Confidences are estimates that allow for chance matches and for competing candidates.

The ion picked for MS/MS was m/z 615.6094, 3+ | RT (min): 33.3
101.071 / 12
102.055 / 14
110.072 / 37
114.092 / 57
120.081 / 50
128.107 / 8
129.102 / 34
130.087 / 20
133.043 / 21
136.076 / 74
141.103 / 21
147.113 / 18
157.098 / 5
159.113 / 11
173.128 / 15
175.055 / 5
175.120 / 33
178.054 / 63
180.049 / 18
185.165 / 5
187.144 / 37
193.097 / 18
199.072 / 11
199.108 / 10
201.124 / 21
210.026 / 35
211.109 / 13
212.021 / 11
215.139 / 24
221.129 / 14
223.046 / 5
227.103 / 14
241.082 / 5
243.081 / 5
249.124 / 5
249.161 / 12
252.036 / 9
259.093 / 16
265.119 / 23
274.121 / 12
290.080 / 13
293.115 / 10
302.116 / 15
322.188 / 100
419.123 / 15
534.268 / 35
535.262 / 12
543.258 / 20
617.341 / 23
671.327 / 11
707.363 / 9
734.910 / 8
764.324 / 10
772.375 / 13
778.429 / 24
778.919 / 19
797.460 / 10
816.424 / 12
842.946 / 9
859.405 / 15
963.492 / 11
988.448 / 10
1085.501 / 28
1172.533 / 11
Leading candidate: [+42.0106]-VC[+57.0215]EELSPESTHPDFR, probability 0.99
Modified residues: acetylation on the N-terminus and carbamidomethylation on C2 | Molecular formula: C78H117N21O29S | Bond coverage: 10 of 14 | Protein match: Dynein axonemal heavy chain 7 (DNAH7, Q8WXX0) | Species: Homo sapiens | Neutral mass: 1843.806 Da
Identified fragments: 102.06: imm. E, 110.07: imm. H, 114.09: a1, 120.08: imm. F, 133.04: imm. C(cam), 175.12: y1, 274.12: a2, 302.12: b2, 322.19: y2, 419.12: int(C[+57.0215]EE), 534.27: y4, 543.26: y9 2+, 671.33: y5, 772.38: y6, 859.41: y7, 988.45: y8, 1085.50: y9, 1172.53: y10

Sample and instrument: Sample from Homo sapiens. Protein cleavage by trypsin. Fragmented using HCD.